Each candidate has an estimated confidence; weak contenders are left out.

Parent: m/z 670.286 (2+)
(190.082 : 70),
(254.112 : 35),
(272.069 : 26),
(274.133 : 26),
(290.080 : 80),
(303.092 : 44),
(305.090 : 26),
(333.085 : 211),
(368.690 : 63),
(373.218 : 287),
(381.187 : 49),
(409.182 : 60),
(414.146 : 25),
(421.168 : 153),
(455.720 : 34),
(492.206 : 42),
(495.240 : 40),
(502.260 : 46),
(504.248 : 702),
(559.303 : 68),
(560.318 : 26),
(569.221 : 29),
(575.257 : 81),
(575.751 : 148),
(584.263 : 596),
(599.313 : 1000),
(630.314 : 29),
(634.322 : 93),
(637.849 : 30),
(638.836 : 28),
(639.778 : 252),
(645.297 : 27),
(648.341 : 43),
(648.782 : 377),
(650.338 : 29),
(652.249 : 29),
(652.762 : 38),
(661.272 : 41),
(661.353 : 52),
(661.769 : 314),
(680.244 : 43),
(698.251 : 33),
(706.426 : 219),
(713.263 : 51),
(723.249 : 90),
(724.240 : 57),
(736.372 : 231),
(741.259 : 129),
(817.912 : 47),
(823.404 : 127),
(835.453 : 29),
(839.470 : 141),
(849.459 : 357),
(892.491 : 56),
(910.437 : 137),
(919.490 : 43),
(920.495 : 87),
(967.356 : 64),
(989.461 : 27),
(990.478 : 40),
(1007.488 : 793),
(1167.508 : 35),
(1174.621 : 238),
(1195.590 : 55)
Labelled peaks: 305.090 (a2), 333.085 (b2), 368.690 (y6++), 373.218 (y3), 409.182 (internal PSSH), 455.720 (y8++), 495.240 (y9-H2O++), 502.260 (y4), 504.248 (y9++), 575.257 (y10-H2O++), 575.751 (y10-NH3++), 584.263 (y10++), 599.313 (y5), 661.769 (precursor-NH3++), 713.263 (a6), 723.249 (b6-H2O), 736.372 (y6), 741.259 (b6), 823.404 (y7), 910.437 (y8), 967.356 (b8), 1007.488 (y9), 1167.508 (y10)
Peptide candidates:
1. [Carbamyl]-EC[Carbamidomethyl]PSSHPEPTR | firm
Mods: carbamylation on the N-terminus and carbamidomethylation on C2
Elemental formula: C53H82N18O21S
Intensity explained: 62%
Protein: Phosphatidylinositol 4-phosphate 3-kinase C2 domain-containing subunit alpha (PIK3C2A, O00443)
Species: Homo sapiens

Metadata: The sample was obtained from Homo sapiens. Experimental condition: strain: BT-474; material: cultured breast cancer cells; extract: full proteome, hydrophilic strong anion exchange fractionation; fraction: 8. Protease for the digest: trypsin. Which fragmentation method? HCD.